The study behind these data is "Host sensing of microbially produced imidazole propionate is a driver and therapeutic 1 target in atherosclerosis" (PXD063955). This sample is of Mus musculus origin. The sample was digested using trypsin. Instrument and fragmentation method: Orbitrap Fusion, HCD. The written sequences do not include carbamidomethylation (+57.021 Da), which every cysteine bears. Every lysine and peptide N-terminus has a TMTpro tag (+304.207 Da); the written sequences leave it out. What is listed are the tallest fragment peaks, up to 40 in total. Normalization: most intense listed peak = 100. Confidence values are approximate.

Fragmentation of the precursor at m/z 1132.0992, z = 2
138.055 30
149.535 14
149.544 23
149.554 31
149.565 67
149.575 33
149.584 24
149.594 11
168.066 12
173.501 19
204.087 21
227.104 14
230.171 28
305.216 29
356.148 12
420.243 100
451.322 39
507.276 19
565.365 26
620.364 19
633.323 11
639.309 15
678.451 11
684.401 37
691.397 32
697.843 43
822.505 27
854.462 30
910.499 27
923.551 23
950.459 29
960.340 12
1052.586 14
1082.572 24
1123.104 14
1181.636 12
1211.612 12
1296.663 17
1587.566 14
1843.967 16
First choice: N(deam)SIAYLDEETGSLNK (firm, 99%)
PTMs: deamidation on N1 | Calculated monoisotopic mass: 2262.1877 Da | Share of listed intensity explained: 47% | Bond coverage: 13 of 14 | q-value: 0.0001 | Source protein: Collagen alpha-2(I) chain (Col1a2, Q01149) | Species: Mus musculus | Stretches of unproven order: G11-S12
Identified fragments: b(1) 420.243, y(1) 451.322, b(4) 691.397, b(5) 854.462, whole tag 305.216, y(5) 822.505, y(2) 565.365, b(7) 1082.572, y(6) 923.551, b(2) 507.276, b(3) 620.364, y(9) 1296.663, y(14) 1843.967, precursor-H2O++ 1123.104, y(7) 1052.586, b(8) 1211.612, y(8) 1181.636, y(3) 678.451